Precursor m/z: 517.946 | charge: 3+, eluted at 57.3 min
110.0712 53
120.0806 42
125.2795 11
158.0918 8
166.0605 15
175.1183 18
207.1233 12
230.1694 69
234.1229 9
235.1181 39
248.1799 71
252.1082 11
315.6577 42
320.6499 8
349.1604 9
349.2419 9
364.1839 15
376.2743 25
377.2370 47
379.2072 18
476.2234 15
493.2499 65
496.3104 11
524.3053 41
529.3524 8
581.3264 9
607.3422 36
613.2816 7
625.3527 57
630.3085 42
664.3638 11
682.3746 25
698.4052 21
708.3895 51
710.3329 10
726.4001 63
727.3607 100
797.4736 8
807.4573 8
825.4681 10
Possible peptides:
#1 (tmt)-FFTTVPHNFGR (0.99)
Modified residues: a TMT 6/10/11-plex tag on the N-terminus
Theoretical neutral mass: 1550.8197 Da
Share of listed intensity explained: 83%
Bonds covered: 9 of 10
Source protein: Poly [ADP-ribose] polymerase (PARP3, A0A8C4Z6V1)
Residues: 260-270
Organism: Gadus morhua
Observed mass: 1550.816 Da
Peaks accounted for: 110.0712 -> Imm-H, 120.0806 -> Imm-F, 158.0918 -> y1-NH3, 175.1183 -> y1, 207.1233 -> internal-PH-CO, 230.1694 -> cleaved tag, 235.1181 -> internal-PH, 252.1082 -> internal-HN, 315.6577 -> y5 2+, 349.1604 -> internal-PHN, 349.2419 -> a1, 364.1839 -> y6 2+, 377.2370 -> b1, 379.2072 -> y3, 476.2234 -> y4-NH3, 493.2499 -> y4, 496.3104 -> a2, 524.3053 -> b2, 607.3422 -> b3-H2O, 613.2816 -> y5-NH3, 625.3527 -> b3, 630.3085 -> y5, 698.4052 -> a4, 708.3895 -> b4-H2O, 710.3329 -> y6-NH3, 726.4001 -> b4, 727.3607 -> y6, 797.4736 -> a5, 807.4573 -> b5-H2O, 825.4681 -> b5

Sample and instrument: The sample comes from Gadus morhua. Experimental condition: material: liver. Digestion: trypsin. Instrument and fragmentation method: Q Exactive, HCD.